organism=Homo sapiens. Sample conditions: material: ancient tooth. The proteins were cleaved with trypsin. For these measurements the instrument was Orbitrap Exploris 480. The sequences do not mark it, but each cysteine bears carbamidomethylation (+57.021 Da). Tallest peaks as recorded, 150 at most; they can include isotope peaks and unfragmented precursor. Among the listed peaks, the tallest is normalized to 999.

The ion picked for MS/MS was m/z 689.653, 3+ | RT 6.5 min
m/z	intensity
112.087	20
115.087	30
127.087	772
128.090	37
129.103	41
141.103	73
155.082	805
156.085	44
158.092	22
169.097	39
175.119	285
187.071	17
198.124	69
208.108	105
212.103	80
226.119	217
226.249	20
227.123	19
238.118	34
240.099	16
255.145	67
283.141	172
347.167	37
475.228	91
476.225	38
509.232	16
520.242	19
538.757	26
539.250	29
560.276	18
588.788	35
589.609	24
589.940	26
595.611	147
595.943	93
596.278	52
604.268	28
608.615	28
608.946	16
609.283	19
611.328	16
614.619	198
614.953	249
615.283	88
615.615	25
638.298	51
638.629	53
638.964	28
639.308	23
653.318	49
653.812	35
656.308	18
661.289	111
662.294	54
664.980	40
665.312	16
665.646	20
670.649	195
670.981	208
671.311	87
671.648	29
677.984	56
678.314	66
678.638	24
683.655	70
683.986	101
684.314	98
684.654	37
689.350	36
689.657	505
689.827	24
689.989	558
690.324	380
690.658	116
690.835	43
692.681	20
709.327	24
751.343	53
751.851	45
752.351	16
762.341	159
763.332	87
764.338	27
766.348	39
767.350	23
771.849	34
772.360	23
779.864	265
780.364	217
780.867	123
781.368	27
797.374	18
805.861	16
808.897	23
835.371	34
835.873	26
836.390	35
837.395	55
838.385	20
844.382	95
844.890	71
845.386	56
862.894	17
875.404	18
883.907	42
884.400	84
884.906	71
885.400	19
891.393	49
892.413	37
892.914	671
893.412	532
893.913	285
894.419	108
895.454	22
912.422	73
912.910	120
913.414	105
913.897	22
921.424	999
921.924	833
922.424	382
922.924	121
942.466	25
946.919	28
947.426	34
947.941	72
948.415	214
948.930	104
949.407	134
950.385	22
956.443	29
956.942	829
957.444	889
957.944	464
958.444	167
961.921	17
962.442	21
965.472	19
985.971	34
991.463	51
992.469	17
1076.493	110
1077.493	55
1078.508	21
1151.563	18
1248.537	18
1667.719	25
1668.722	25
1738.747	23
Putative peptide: GPAGPQ[Deamidated]GPRGDKGETGEQGDR (0.99)
Chemical formula: C82H131N29O34
Backbone bonds with an ion: 17 of 20
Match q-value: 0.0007
Neutral mass: 2065.937 Da
Order not fixed by the main ion series: P8-R9, G10-D11, G19-D20
Ions assigned:
- imm(R-NH3), 112.09
- a2, 127.09
- a2+i, 128.09
- int. PA-CO, 141.10
- b2, 155.08
- b2+i, 156.09
- y1-NH3, 158.09
- int. PA, 169.10
- y1, 175.12
- int. Q[Deamidated]G, 187.07
- a3, 198.12
- b3-H2O, 208.11
- b3, 226.12
- b3+i, 227.12
- y4²⁺, 238.12
- a4, 255.15
- b4, 283.14
- y3, 347.17
- y4, 475.23
- b6, 509.23
- y10²⁺, 538.76
- b12²⁺, 560.28
- b13²⁺, 588.79
- y5, 604.27
- int. PRGDKG, 611.33
- y18³⁺, 614.62
- y18³⁺+i, 614.95
- y18³⁺+2i, 615.28
- y18³⁺+3i, 615.62
- y19³⁺, 638.30
- y19³⁺+i, 638.63
- y19³⁺+2i, 638.96
- b14²⁺, 653.32
- y6, 661.29
- y6+i, 662.29
- y20³⁺, 670.65
- y20³⁺+i, 670.98
- y20³⁺+2i, 671.31
- y20³⁺+3i, 671.65
- prec-H2O³⁺, 683.66
- prec-NH3³⁺, 683.99
- prec³⁺, 689.66
- prec³⁺+i, 689.99
- prec³⁺+2i, 690.32
- prec³⁺+3i, 690.66
- y14²⁺, 751.34
- y14²⁺+i, 751.85
- y14²⁺+2i, 752.35
- y7, 762.34
- y15²⁺, 779.86
- y15²⁺+i, 780.36
- y15²⁺+2i, 780.87
- y15²⁺+3i, 781.37
- y16-H2O²⁺, 835.37
- y16-H2O²⁺+i, 835.87
- y16²⁺, 844.38
- y16²⁺+i, 844.89
- y16²⁺+2i, 845.39
- y17-H2O²⁺, 883.91
- y17-NH3²⁺, 884.40
- y17-NH3²⁺+i, 884.91
- y17-NH3²⁺+2i, 885.40
- y8, 891.39
- y17²⁺, 892.91
- y17²⁺+i, 893.41
- y17²⁺+2i, 893.91
- y17²⁺+3i, 894.42
- y18-H2O²⁺, 912.42
- y18-NH3²⁺, 912.91
- y18-NH3²⁺+i, 913.41
- y18²⁺, 921.42
- y18²⁺+i, 921.92
- y18²⁺+2i, 922.42
- y18²⁺+3i, 922.92
- b20²⁺, 946.92
- b20²⁺+i, 947.43
- y19-H2O²⁺, 947.94
- y9, 948.42
- y19²⁺, 956.94
- y19²⁺+i, 957.44
- y19²⁺+2i, 957.94
- y19²⁺+3i, 958.44
- b11, 991.46
- b11+i, 992.47
- y10, 1076.49
- y10+i, 1077.49
- y12, 1248.54